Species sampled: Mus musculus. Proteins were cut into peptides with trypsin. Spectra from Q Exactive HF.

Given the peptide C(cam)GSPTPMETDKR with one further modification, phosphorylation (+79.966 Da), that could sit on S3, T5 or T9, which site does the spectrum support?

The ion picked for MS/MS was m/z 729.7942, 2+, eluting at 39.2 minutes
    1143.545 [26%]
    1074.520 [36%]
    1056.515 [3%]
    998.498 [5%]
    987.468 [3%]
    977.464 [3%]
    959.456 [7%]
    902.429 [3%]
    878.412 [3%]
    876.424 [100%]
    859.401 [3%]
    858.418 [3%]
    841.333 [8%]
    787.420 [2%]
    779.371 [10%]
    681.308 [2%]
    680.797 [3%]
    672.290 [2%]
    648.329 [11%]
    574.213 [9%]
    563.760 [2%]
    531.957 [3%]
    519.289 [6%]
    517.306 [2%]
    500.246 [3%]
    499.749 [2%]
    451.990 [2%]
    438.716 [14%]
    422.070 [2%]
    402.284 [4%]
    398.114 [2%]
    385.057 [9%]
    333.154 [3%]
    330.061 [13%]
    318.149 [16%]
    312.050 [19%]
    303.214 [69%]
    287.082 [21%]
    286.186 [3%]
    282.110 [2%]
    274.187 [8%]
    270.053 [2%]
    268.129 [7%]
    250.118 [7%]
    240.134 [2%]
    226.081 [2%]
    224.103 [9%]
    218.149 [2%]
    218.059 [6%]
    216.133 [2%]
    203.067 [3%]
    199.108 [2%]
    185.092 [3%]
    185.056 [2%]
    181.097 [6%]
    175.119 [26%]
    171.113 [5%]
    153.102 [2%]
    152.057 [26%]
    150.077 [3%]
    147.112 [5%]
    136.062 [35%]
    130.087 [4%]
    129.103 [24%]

b3 at 385.057, y8 at 977.464 and y9 at 1074.520 will fit S3 but will not fit T5. Ion evidence (y7^2 at 438.716, y7 at 876.424 and y9 at 1074.520) fits S3, not T9. It is on S3, making the peptide C(cam)GS(ph)PTPMETDKR.

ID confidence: 0.99
Assignments: y7 876.424 | y2 303.214 | y9 1074.520 | y10-H3PO4 1143.545 | y1 175.119 | b3-H3PO4 287.082 | y7^2 438.716 | y5 648.329 | y6 779.371 | b3 385.057 | y8-H2O 959.456 | y4 519.289 | internal PT-H2O 181.097 | b2 218.059 | internal PT-CO 171.113 | y7-NH3 859.401 | y8 977.464 | y7-H2O 858.418 | y9-H2O 1056.515 | y2-NH3 286.186 | p-H3PO4^2 680.797 | internal PT 199.108